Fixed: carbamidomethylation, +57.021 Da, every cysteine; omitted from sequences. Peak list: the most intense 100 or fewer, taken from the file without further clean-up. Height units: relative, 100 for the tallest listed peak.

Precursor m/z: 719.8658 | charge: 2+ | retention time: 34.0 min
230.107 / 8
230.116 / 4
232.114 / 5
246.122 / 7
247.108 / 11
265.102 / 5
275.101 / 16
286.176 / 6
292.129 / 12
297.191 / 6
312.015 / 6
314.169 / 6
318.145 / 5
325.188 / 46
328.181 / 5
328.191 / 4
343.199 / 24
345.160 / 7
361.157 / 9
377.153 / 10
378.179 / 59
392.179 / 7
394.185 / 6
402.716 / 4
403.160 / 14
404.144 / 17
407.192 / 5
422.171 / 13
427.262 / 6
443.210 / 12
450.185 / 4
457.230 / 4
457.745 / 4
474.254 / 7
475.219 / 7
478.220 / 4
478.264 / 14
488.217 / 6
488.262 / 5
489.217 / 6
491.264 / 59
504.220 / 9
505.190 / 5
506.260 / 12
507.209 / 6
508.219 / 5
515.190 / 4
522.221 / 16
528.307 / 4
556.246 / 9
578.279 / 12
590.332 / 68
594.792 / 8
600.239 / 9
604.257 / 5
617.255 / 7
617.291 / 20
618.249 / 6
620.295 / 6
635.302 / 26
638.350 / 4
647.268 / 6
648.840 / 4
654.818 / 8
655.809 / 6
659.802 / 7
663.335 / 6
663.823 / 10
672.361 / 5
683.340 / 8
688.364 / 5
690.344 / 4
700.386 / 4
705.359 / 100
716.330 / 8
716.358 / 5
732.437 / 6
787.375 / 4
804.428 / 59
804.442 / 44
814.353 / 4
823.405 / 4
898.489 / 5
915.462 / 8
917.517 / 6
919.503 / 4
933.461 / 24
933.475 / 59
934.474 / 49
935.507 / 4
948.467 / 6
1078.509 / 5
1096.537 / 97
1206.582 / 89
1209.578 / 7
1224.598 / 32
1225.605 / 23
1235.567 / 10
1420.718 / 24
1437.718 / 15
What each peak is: y3 +CAK (378.179), y4 +I (491.264), y5 +V (590.332), y6 +D (705.359), y7 +V (804.428), y7++ (402.716), y8 +E (933.475), y9 +Y (1096.537), y10 +Q (1224.598), b3 +LTQ (343.199), b4 +Y (506.260), b5 +E (635.302), b8 +VDV (948.467), y3-NH3 (361.157), y8-H2O (915.462), y10-H2O (1206.582), y11-NH3++ (654.818), b3-H2O (325.188), b5-H2O (617.291), b6-H2O (716.358), a4 (478.264), TQ internal (230.116), QY internal (292.129), VDV internal (314.169), ICA internal (345.160), YEV internal (392.179), EVDV internal (443.210), DVIC internal (488.217), YEVD internal (507.209), TQYE internal (522.221), y8 iso1 (934.474), y10 iso1 (1225.605)
Call: LTQYEVDVICAK
Certainty: 0.99
Chemical formula: C63H103N15O21S; Error: -0.2 ppm; Backbone bonds with an ion: 8 of 11; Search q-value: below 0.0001; Source protein: Pentapeptide repeat protein (CCNA_02343, A0A0H3C8U2); Location: 14-25; Taxon: Caulobacter vibrioides; Measured neutral mass: 1437.717 Da

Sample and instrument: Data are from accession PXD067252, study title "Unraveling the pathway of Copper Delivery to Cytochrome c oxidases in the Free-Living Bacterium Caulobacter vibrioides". Source species: Caulobacter vibrioides NA1000. Recorded for this sample: strain: NA1000; material: whole cells. Protease used: trypsin. Measurements were performed with timsTOF Pro as the instrument.